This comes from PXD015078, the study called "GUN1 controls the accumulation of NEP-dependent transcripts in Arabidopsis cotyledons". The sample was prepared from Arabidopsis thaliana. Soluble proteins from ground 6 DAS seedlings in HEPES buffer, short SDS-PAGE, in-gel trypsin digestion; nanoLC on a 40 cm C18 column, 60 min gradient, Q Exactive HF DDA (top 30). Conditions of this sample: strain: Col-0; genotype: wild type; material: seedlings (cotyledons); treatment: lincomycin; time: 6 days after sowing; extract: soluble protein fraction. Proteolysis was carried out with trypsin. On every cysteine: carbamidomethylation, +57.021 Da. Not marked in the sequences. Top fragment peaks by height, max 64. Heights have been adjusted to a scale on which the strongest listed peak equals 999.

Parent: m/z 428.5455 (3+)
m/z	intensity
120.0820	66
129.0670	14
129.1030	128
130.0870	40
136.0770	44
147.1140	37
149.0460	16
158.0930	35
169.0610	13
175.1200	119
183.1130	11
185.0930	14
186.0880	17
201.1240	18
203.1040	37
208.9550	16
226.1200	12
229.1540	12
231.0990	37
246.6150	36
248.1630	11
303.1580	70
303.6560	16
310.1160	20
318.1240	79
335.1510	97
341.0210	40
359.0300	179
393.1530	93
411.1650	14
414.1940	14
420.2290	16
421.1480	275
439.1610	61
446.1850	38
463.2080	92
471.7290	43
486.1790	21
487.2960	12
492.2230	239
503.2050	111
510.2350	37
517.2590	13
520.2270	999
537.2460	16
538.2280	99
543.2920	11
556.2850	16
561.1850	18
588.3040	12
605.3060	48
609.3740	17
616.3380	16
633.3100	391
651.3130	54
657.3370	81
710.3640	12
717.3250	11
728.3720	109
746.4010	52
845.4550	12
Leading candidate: EGDHVIIGQCR
Match confidence: 0.99
Precursor mass error: +4.6 ppm
Bonds covered: 7 of 10
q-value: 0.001
Source protein: Small ribosomal subunit protein uS17x (RPS11C, P42733)
Residues: 120-130
Taxon: Arabidopsis thaliana
Residues the ladder does not order: E1-H4
Fragment assignments: 175.1200: y1, 335.1510: y2, 463.2080: y3, 520.2270: y4, 633.3100: y5, 746.4010: y6, 845.4550: y7, 439.1610: b4, 538.2280: b5, 651.3130: b6, 158.0930: y1-NH3, 318.1240: y2-NH3, 446.1850: y3-NH3, 503.2050: y4-NH3, 169.0610: b2-H2O, 421.1480: b4-H2O, 411.1650: a4, 510.2350: a5, 186.0880: int(GQ), 310.1160: int(GDH)